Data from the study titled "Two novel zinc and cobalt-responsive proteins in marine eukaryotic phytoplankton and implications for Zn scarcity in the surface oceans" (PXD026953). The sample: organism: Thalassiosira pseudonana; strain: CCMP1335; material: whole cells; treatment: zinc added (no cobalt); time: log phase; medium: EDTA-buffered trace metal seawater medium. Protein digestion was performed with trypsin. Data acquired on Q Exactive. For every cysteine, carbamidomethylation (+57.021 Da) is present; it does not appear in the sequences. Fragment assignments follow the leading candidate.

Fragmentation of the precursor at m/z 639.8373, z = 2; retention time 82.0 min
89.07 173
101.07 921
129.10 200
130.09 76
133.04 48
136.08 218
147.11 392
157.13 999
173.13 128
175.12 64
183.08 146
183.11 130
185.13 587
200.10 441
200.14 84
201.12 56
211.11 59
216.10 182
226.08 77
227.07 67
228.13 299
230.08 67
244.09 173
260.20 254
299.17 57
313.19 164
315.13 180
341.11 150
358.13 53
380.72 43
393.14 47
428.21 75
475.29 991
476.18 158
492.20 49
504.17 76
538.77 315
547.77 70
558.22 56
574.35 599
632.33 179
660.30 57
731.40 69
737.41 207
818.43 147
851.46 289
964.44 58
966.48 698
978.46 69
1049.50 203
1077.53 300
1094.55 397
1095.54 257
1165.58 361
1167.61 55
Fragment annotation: 101.07 [imm. Q], 129.10 [y1-H2O], 130.09 [y1-NH3], 136.08 [imm. Y], 147.11 [y1], 157.13 [a2], 185.13 [b2], 200.10 [int AQ], 216.10 [int SQ], 230.08 [int DN], 244.09 [int QD], 260.20 [y2], 313.19 [b3], 315.13 [int AQD], 393.14 [int DNY], 428.21 [b4], 475.29 [y4], 538.77 [y9-H2O²⁺], 547.77 [y9²⁺], 574.35 [y5], 737.41 [y6], 851.46 [y7], 966.48 [y8], 1077.53 [y9-NH3], 1094.55 [y9], 1165.58 [y10]
Interpretation: IAQDNYVSQLK [0.99]
Modified residues: none; Elemental formula: C56H91N15O19; Theoretical neutral mass: 1277.6616 Da; Precursor error: -1.2 ppm; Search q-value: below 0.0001; Precursor neutral mass: 1277.660 Da